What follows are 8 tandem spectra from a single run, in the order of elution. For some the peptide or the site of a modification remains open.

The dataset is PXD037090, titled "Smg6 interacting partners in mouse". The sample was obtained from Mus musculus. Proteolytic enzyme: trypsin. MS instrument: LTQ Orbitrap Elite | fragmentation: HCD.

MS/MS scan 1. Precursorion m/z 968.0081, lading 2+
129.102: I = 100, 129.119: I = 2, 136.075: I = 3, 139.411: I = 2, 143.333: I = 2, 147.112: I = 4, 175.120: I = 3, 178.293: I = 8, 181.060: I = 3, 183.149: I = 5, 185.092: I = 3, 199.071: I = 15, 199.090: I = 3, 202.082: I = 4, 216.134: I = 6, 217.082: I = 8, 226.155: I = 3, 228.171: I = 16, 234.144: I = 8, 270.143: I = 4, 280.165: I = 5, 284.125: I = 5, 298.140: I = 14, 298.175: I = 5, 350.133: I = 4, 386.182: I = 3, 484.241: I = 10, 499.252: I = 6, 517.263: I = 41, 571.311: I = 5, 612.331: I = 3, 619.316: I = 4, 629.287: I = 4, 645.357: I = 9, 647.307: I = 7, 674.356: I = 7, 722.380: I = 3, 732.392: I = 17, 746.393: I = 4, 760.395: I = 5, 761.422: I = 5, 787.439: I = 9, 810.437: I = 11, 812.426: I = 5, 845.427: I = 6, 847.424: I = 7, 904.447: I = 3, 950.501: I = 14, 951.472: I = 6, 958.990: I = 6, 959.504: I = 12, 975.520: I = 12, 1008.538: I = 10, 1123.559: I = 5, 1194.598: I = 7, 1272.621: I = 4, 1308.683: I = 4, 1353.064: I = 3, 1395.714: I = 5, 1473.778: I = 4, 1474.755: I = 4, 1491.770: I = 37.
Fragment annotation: 147.112 y1 +K | 234.144 y2 +S | 517.263 y5 +PGE | 645.357 y6 +K | 732.392 y7 +S | 1008.538 y9 +YL | 1123.559 y10 +D | 1194.598 y11 +A | 1491.770 y14 +PSL | 746.393 y14++ | 810.437 y15++ +K | 217.082 b2 +ES | 129.102 y1-H2O | 216.134 y2-H2O | 499.252 y5-H2O | 1474.755 y14-NH3 | 199.071 b2-H2O | 298.140 b3-H2O | 958.990 precursor-H2O++ | 959.504 precursor-NH3++ | 185.092 int(PS) | 226.155 int(KP) | 228.171 int(VK) | 280.165 int(PSL-H2O) | 284.125 int(PGE) | 298.175 int(PSL) | 350.133 int(ADY) | 484.241 int(PSLAD) | 647.307 int(PSLADY) | 136.075 imm Y
Call: ESVKPSLADYLSKPGESK - confident, 99%
Share of listed intensity explained: 71%; Organism: Mus musculus

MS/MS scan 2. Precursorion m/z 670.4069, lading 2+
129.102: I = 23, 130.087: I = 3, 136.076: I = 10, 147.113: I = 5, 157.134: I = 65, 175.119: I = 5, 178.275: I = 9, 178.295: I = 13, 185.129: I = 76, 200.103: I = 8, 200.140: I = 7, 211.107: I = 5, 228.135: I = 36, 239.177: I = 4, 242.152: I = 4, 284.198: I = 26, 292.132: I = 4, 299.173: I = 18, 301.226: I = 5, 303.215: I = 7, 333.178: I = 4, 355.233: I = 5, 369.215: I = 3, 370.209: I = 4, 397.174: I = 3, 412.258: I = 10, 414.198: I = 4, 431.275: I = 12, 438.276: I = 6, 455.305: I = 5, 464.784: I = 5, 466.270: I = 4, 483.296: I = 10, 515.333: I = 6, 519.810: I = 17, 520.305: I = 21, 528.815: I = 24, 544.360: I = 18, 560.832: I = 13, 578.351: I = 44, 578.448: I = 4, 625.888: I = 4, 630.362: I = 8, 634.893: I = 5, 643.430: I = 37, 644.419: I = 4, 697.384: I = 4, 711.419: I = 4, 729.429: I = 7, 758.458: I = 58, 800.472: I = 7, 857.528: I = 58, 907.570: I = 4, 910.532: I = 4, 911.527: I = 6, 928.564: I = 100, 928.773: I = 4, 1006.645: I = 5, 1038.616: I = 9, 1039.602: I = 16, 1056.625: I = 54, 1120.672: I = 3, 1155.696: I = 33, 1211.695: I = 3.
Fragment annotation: 147.113 y1 +K | 303.215 y2 +R | 431.275 y3 +Q | 544.360 y4 +L | 643.430 y5 +V | 758.458 y6 +D | 857.528 y7 +V | 928.564 y8 +A | 464.784 y8++ | 1056.625 y9 +Q | 528.815 y9++ | 1155.696 y10 +V | 578.351 y10++ | 634.893 y11++ +I | 185.129 b2 +AI | 284.198 b3 +V | 412.258 b4 +Q | 483.296 b5 +A | 129.102 y1-H2O | 130.087 y1-NH3 | 1038.616 y9-H2O | 1039.602 y9-NH3 | 519.810 y9-H2O++ | 520.305 y9-NH3++ | 625.888 y11-H2O++ | 466.270 b5-NH3 | 157.134 a2 | 200.103 int(QA) | 200.140 int(VQ-CO) | 228.135 int(VQ) | 242.152 int(LQ) | 299.173 int(VQA) | 414.198 int(QAVD)
Call: AIVQAVDVLQRK - confident, 99%
Share of listed intensity explained: 83%; Organism: Mus musculus

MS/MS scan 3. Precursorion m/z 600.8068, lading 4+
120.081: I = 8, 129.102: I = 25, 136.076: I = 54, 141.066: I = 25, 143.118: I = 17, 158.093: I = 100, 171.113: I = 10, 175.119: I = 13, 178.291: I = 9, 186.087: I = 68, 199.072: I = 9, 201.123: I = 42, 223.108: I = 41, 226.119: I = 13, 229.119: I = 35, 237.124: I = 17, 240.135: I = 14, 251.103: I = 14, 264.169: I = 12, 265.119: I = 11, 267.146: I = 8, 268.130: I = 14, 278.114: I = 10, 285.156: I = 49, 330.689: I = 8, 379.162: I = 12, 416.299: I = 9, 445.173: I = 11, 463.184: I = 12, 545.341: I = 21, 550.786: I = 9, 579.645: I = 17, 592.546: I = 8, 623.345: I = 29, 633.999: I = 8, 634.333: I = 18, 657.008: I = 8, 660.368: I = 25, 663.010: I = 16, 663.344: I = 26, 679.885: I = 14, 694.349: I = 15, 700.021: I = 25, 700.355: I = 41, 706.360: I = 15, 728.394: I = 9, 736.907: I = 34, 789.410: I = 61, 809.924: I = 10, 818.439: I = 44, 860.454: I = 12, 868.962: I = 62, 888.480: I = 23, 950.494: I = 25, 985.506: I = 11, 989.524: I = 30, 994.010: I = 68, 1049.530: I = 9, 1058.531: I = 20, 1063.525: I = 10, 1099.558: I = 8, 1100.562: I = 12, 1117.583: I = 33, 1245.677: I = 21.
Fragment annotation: 175.119 y1 +R | 416.299 y3 +KL | 545.341 y4 +E | 660.368 y5 +D | 330.689 y5++ | 789.410 y6 +E | 888.480 y7 +V | 989.524 y8 +T | 1117.583 y9 +Q | 1245.677 y10 +K | 623.345 y10++ | 679.885 y11++ +I | 736.907 y12++ +N | 818.439 y13++ +Y | 868.962 y14++ +T | 579.645 y14+++ | 950.494 y15++ +Y | 633.999 y15+++ | 994.010 y16++ +S | 663.010 y16+++ | 1058.531 y17++ +E | 186.087 b2 +NA | 285.156 b3 +V | 264.169 y4-H2O++ | 1100.562 y9-NH3 | 550.786 y9-NH3++ | 728.394 y12-NH3++ | 809.924 y13-NH3++ | 860.454 y14-NH3++ | 985.506 y16-NH3++ | 1049.530 y17-H2O++ | 267.146 b3-H2O | 268.130 b3-NH3 | 158.093 a2 | 143.118 int(AV-CO) | 171.113 int(AV) | 201.123 int(TV) | 223.108 int(SY-CO) | 229.119 int(VE) | 237.124 int(YT-CO) | 251.103 int(SY) | 265.119 int(YT) | 278.114 int(YN) | 379.162 int(TYN) | 136.076 imm Y | 634.333 y15+++ isotope | 663.344 y16+++ isotope
Call: NAVESYTYNIKQTVEDEKLR - confident, 99%
Share of listed intensity explained: 82%

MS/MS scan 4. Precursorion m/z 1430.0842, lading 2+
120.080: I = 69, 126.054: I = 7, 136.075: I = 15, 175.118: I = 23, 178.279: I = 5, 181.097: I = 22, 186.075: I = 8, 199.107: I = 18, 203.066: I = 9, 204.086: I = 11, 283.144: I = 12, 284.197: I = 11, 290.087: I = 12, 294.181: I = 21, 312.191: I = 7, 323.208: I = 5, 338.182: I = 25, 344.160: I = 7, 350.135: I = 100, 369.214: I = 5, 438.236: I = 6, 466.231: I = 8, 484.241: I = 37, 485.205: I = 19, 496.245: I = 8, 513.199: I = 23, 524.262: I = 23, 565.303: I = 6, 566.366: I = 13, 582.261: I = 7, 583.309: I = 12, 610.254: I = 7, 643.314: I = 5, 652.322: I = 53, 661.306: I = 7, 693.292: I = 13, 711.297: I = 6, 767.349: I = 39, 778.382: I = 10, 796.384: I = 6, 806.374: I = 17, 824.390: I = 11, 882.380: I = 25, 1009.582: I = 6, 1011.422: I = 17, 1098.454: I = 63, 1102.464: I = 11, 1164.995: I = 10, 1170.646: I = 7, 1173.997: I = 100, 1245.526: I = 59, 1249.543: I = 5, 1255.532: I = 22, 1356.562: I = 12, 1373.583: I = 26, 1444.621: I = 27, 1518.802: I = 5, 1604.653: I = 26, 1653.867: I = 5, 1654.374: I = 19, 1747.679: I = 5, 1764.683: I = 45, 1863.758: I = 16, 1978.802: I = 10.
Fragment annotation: 175.118 y1 +R | 338.182 y2 +Y | 524.262 y3 +W | 652.322 y4 +Q | 767.349 y5 +D | 882.380 y6 +D | 1011.422 y7 +E | 1098.454 y8 +S | 1245.526 y9 +F | 1373.583 y10 +Q | 1444.621 y11 +A | 1604.653 y12 +C[Carbamidomethyl] | 1764.683 y13 +C[Carbamidomethyl] | 1863.758 y14 +V | 1978.802 y15 +D | 1173.997 y19++ | 203.066 b2 +SD | 350.135 b3 +F | 513.199 b4 +Y | 610.254 b5 +P | 711.297 b6 +T | 824.390 b7 +I | 1255.532 b11 | 1356.562 y10-NH3 | 1747.679 y13-NH3 | 1164.995 y19-H2O++ | 693.292 b6-H2O | 806.374 b7-H2O | 485.205 a4 | 582.261 a5 | 181.097 int(PT-H2O) | 199.107 int(PT) | 294.181 int(PTI-H2O) | 312.191 int(PTI) | 369.214 int(PTIG) | 484.241 int(PTIGD) | 583.309 int(PTIGDV) | 120.080 imm F | 136.075 imm Y
Call: SDFYPTIGDVC[Carbamidomethyl]C[Carbamidomethyl]AQFSEDDQWYR - confident, 99%
Share of listed intensity explained: 83%; Organism: Mus musculus

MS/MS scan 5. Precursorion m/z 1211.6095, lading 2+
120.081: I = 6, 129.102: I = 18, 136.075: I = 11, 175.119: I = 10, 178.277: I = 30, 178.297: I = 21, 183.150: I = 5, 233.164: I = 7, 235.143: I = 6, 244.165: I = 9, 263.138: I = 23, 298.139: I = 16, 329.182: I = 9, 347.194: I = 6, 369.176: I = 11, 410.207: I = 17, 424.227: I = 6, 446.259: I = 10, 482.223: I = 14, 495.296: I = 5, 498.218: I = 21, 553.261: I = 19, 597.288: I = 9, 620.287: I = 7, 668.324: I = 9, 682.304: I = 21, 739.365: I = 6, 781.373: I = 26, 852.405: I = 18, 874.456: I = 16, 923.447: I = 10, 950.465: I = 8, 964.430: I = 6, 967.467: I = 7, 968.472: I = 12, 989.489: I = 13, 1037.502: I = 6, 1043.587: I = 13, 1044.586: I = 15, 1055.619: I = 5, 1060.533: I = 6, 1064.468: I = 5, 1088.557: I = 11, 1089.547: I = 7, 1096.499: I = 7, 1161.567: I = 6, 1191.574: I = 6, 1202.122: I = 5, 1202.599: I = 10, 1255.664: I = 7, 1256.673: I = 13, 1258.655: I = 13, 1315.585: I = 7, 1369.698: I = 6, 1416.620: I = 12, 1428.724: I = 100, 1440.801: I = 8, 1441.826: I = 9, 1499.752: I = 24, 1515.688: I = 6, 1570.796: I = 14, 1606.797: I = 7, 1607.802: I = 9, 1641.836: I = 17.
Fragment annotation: 175.119 y1 +R | 1060.533 y10 | 1161.567 y11 +T | 1428.724 y14 +PGL | 1499.752 y15 +A | 1570.796 y16 +A | 1641.836 y17 +A | 482.223 b5 | 553.261 b6 +A | 682.304 b7 +E | 781.373 b8 +V | 852.405 b9 +A | 923.447 b10 +A | 1202.599 precursor-H2O++ | 298.139 int(PAE) | 369.176 int(APAE) | 498.218 int(PAEAE) | 597.288 int(PAEAEV)
Call: [Acetyl]-AAPAEAEVAAAPGLTEAAEAAELTR - fairly confident, 90%
Share of listed intensity explained: 44%; Organism: Mus musculus

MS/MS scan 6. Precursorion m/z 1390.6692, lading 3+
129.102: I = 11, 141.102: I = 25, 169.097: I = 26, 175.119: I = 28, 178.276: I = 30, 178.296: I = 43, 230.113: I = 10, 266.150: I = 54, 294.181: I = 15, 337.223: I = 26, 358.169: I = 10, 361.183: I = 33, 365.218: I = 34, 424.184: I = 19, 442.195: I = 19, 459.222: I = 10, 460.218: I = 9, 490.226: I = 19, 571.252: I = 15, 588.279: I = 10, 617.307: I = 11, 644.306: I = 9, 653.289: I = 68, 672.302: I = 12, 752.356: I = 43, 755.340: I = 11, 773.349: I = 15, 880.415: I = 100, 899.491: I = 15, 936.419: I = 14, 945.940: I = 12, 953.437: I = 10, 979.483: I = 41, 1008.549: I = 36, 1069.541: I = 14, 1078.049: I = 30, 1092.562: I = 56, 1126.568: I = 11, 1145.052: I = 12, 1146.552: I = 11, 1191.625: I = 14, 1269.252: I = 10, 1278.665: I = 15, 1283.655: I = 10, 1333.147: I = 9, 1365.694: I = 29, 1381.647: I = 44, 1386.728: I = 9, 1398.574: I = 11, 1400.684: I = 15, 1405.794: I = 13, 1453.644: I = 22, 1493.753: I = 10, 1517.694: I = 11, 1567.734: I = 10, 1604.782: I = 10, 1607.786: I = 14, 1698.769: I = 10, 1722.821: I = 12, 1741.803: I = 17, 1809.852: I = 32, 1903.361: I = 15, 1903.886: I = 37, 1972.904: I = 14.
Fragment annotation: 175.119 y1 +R | 617.307 y5 | 1453.644 y12 | 1145.052 y19++ | 169.097 b2 +AP | 266.150 b3 +P | 365.218 b4 +V | 141.102 a2 | 337.223 a4
Call: APPVPGAVSGGSGEVDELFDVKNAFYIGSYQQC[Carbamidomethyl]INEAQR - tentative, 60%; anything else - tentative, 40%

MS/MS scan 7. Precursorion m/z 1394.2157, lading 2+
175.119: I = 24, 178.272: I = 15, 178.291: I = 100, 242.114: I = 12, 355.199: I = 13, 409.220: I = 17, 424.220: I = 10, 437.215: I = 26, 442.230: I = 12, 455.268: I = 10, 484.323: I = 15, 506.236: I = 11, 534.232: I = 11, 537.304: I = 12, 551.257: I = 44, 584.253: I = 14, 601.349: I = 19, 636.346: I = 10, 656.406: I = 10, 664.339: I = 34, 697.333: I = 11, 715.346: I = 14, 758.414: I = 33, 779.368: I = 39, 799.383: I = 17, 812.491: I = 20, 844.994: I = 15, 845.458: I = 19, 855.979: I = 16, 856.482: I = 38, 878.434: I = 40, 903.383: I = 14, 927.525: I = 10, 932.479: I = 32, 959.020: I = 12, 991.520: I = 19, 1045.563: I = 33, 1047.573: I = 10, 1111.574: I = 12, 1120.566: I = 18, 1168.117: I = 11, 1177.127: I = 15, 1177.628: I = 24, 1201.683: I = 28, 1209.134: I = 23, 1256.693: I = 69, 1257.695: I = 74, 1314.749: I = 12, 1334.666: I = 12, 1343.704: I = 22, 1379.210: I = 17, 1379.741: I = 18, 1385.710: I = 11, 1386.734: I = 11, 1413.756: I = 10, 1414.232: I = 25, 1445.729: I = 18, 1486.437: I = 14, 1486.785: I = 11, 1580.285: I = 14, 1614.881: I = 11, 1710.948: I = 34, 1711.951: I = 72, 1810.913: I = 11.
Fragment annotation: 175.119 y1 +R | 484.323 y4 +PIV | 656.406 y6 +AT | 1256.693 y11 | 1710.948 y15 | 855.979 y15++ | 242.114 b3-H2O | 355.199 b4-H2O | 715.346 b7-H2O | 1257.695 y11 isotope
Call: SATLC[Carbamidomethyl]SLPSC[Carbamidomethyl]PPFIPLNFEATPIVR - tentative, 60%; anything else - tentative, 40%

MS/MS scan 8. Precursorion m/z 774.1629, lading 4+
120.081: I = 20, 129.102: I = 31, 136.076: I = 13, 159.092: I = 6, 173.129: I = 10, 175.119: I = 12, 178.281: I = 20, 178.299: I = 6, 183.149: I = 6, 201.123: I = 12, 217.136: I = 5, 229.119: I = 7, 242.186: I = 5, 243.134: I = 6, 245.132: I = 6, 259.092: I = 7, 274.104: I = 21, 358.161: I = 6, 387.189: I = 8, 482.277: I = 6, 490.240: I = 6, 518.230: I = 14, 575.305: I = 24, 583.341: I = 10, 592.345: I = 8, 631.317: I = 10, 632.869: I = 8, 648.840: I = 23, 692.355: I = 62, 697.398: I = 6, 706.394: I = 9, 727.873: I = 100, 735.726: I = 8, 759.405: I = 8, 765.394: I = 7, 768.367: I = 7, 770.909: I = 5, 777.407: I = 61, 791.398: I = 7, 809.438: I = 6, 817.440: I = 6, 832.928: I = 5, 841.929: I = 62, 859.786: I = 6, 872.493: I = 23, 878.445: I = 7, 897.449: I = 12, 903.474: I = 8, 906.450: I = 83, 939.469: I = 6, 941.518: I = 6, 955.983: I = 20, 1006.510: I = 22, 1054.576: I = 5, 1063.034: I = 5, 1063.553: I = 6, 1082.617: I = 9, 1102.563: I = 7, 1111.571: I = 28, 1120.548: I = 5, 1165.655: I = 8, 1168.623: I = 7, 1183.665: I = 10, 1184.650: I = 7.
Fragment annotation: 175.119 y1 +R | 482.277 y8++ | 575.305 y10++ +GE | 648.840 y11++ +F | 692.355 y12++ +S | 727.873 y13++ +A | 777.407 y14++ +V | 841.929 y15++ +E | 906.450 y16++ +E | 955.983 y17++ +V | 1006.510 y18++ +T | 1063.034 y19++ +L | 1111.571 y20++ +P | 274.104 b3 +SGE | 387.189 b4 +L | 518.230 b5 +M | 631.317 b6 +I | 759.405 b7 +K | 872.493 b8 +L | 1082.617 b10 +PL | 1183.665 b11 +T | 592.345 b11++ | 706.394 b13++ +VE | 770.909 b14++ +E | 832.928 y15-H2O++ | 897.449 y16-H2O++ | 1102.563 y20-H2O++ | 1165.655 b11-H2O | 583.341 b11-H2O++ | 632.869 b12-H2O++ | 697.398 b13-H2O++ | 173.129 int(TV-CO) | 201.123 int(TV) | 217.136 int(LM-CO) | 229.119 int(VE) | 242.186 int(IK) | 243.134 int(EL) | 245.132 int(LM) | 259.092 int(EE) | 358.161 int(VEE) | 120.081 imm F
Call: SGELMIKLPLTVEEVASFGEGSRELFVR - confident, 99%
Share of listed intensity explained: 80%; Organism: Mus musculus